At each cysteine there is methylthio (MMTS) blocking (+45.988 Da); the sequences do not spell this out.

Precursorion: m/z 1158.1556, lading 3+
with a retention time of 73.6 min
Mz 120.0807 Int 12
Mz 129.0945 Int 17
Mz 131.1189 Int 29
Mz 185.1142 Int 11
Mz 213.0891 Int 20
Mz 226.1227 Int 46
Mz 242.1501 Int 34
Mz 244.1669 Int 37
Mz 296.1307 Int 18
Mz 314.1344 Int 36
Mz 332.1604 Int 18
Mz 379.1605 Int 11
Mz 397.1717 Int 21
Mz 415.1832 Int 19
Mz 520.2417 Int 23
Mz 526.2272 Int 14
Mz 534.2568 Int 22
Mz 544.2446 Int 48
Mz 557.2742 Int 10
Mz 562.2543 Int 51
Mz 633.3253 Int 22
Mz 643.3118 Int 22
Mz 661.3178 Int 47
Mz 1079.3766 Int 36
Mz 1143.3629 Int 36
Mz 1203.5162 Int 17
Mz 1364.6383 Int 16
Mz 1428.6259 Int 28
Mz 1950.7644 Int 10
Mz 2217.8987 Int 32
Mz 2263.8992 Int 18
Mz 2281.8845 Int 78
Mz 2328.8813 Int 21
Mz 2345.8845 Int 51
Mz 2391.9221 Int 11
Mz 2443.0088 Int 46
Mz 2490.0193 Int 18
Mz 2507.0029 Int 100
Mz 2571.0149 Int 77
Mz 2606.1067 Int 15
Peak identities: 244.1669 y2 +PK; 520.2417 y4 +M[Oxidation]E; 2345.8845 y19; 2571.0149 y21 +PQ; 242.1501 b2 +IQ; 2281.8845 y19-64; 2328.8813 y19-17; 2507.0029 y21-64; 314.1344 int(PDT); 332.1604 int(PFS); 415.1832 int(PDTT); 544.2446 int(PFSPD); 557.2742 int(PQPFS); 562.2543 int(PDTTF); 661.3178 int(PDTTFV); 120.0807 F immonium
Candidate peptides:
1. IQPDTTFVPQPFSPDMFHLDPDM[Dioxidation]CDM[Oxidation]EPK: 35%
2. none of these: 65%

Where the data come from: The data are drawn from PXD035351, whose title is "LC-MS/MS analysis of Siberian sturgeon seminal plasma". Biological source: Acipenser baerii. Proteolysis was carried out with trypsin. MS instrument: Orbitrap Exploris 480.